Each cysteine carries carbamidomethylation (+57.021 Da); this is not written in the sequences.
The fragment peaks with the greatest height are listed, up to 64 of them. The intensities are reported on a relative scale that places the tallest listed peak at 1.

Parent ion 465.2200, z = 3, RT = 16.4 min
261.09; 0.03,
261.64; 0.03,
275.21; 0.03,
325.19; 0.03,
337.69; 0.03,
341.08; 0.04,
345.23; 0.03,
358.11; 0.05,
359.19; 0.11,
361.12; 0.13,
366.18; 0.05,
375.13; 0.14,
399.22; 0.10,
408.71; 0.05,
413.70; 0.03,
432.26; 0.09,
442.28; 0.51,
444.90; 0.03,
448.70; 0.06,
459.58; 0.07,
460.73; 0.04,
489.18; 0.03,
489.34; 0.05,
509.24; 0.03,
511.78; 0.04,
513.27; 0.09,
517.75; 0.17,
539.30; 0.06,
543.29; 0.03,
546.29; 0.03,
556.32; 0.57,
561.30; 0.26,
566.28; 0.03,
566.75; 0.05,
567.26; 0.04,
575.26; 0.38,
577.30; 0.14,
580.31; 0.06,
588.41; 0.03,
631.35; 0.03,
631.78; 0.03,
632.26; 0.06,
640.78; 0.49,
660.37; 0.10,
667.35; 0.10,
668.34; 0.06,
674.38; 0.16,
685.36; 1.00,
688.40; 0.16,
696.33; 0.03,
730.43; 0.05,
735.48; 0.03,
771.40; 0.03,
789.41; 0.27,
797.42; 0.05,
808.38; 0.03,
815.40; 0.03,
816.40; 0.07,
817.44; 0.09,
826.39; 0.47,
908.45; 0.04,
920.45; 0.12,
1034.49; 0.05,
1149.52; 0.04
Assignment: IMDNMDLEREK
Reliability: 99%
Mods: none | Chemical formula: C56H96N16O21S2 | Error: +0.3 ppm | Cleavages seen: 8 of 10 | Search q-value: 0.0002 | Taxon: Myxococcus xanthus | Measured neutral mass: 1392.638 Da
Peak labels:
mz,ion
432.26,y3+
561.30,y4+
674.38,y5+
337.69,y5++
789.41,y6+
920.45,y7+
460.73,y7++
1034.49,y8+
517.75,y8++
1149.52,y9+
575.26,y9++
640.78,y10++
543.29,y4-H2O+
771.40,y6-H2O+
509.24,y8-NH3++
566.75,y9-NH3++
631.78,y10-H2O++
361.12,int(MDN)

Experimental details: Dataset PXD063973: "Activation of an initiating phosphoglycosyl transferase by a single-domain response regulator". The biological material was derived from Myxococcus xanthus DK 1622. The sample: strain: DK1622 background; material: cells. Protein cleavage by trypsin. Instrument: Orbitrap Exploris 480 (fragmentation by HCD).